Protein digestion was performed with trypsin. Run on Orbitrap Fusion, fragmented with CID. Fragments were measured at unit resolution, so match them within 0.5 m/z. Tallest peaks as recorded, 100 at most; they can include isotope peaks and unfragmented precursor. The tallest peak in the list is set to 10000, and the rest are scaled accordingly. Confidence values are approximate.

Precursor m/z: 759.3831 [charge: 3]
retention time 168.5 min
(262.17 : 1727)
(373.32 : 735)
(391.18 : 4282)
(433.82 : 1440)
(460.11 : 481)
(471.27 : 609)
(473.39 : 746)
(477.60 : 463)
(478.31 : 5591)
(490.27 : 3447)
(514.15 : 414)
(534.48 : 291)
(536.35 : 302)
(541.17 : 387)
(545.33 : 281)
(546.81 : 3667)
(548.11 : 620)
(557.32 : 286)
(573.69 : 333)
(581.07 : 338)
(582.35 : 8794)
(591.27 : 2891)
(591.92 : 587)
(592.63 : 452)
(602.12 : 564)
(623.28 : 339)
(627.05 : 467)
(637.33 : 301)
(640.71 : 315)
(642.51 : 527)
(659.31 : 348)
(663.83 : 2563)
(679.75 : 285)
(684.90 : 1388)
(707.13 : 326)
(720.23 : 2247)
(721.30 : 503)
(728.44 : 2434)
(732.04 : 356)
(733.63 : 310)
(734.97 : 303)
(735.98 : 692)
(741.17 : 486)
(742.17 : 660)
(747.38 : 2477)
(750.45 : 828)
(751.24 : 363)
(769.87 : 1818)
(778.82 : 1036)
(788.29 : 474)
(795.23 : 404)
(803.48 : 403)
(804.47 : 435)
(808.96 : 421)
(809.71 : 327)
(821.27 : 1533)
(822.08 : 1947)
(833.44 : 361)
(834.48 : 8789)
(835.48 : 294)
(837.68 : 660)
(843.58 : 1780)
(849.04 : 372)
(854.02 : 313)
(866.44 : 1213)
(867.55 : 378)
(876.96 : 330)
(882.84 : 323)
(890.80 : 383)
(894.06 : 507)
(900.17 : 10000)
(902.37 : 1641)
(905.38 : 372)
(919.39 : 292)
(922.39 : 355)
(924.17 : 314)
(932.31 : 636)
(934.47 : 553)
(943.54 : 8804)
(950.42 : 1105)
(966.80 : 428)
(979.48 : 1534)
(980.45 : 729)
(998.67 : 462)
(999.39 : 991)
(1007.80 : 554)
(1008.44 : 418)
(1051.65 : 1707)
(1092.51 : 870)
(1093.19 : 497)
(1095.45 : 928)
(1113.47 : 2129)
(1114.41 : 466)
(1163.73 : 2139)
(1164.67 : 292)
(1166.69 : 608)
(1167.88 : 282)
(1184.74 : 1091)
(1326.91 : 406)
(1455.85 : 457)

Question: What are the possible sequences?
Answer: [TMT6plex]-DFMTAALLAYETEISESR (confidence 99%)

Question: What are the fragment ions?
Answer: 900.17 is b14 2+ | 943.54 is b15 2+ | 582.35 is b9 2+ | 834.48 is b13-H2O 2+ | 478.31 is y4 | 391.18 is y3 | 546.81 is b8 2+ | 490.27 is b7 2+ | 591.27 is y5 | 663.83 is b10 2+ | 728.44 is b11 2+ | 720.23 is y6 | 1163.73 is b9 | 1113.47 is y9 | 769.87 is b12-H2O 2+ | 843.58 is b13 2+ | 262.17 is y2 | 1051.65 is b17 2+ | 979.48 is b7 | 821.27 is y7 | 433.82 is b6 2+ | 866.44 is b6 | 950.42 is y8 | 778.82 is b12 2+ | 1095.45 is y9-H2O | 1092.51 is b8 | 980.45 is b7 13C | 721.30 is y6 13C | 1114.41 is y9 13C | 1455.85 is b11 | 867.55 is b6 13C | 623.28 is b3 | 1164.67 is b9 13C | 557.32 is y9 2+

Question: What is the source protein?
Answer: Vacuolar protein sorting-associated protein 35 (PAPYR_12477, A0ABQ8U1U7), residues 636 to 653.

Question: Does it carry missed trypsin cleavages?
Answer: Count: 0.

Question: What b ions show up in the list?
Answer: b3, b6, b7, b8, b9, b10, b11, b12, b13, b14, b15 and b17.